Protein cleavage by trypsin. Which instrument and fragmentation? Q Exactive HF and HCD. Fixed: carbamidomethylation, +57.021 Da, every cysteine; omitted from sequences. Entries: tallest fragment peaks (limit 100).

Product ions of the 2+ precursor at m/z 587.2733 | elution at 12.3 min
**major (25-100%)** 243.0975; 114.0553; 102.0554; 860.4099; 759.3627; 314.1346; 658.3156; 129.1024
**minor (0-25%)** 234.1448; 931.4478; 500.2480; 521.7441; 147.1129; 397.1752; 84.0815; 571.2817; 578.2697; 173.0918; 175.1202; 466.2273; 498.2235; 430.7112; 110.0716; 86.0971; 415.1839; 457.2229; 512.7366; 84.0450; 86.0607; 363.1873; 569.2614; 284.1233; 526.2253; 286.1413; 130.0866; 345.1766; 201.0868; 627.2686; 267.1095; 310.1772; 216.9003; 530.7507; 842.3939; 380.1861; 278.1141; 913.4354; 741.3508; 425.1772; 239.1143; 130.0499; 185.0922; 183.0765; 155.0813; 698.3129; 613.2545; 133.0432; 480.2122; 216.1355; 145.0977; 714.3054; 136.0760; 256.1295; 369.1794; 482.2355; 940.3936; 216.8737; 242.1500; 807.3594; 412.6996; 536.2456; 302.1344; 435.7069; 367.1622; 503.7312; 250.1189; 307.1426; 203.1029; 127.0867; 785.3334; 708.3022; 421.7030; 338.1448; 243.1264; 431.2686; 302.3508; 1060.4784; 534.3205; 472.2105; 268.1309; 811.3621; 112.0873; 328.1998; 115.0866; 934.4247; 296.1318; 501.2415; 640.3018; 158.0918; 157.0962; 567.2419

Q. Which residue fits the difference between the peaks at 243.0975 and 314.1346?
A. A difference of 71.0371 is observed; it matches alanine (A), residue mass 71.0371.

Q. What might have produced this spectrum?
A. [+42.0106]-AEATTSAHESK (0.99)

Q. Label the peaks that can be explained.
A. {"immonium E-H2O": 84.0450, "immonium K-NH3": 84.0815, "a1": 86.0607, "immonium E": 102.0554, "immonium H": 110.0716, "b1": 114.0553, "y1-H2O": 129.1024, "y1-NH3": 130.0866, "internal AT-CO": 145.0977, "y1": 147.1129, "internal AT-H2O": 155.0813, "internal AT": 173.0918, "internal EA-H2O": 183.0765, "internal TT-H2O": 185.0922, "internal EA": 201.0868, "internal TT": 203.1029, "y2-H2O": 216.1355, "y2": 234.1448, "internal HE-CO": 239.1143, "b2": 243.0975, "internal HE": 267.1095, "internal EAT-H2O": 284.1233, "y5^2": 286.1413, "internal EAT": 302.1344, "b3": 314.1346, "internal AHE": 338.1448, "y3-H2O": 345.1766, "y3": 363.1873, "y7^2": 380.1861, "b4-H2O": 397.1752, "b4": 415.1839, "y8-H2O^2": 421.7030, "internal SAHE": 425.1772, "y8^2": 430.7112, "y9-H2O^2": 457.2229, "y9^2": 466.2273, "y4-H2O": 482.2355, "b5-H2O": 498.2235, "y4": 500.2480, "y10-H2O^2": 521.7441, "y10^2": 530.7507, "y5": 571.2817, "prec-H2O^2": 578.2697, "y6-H2O": 640.3018, "y6": 658.3156, "y7-H2O": 741.3508, "y7": 759.3627, "b8": 811.3621, "y8-H2O": 842.3939, "y8": 860.4099, "y9-H2O": 913.4354, "y9": 931.4478, "b9": 940.3936, "y10": 1060.4784}

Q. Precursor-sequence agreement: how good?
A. m/z calculated: 587.2727. Resulting error: +0.9 ppm.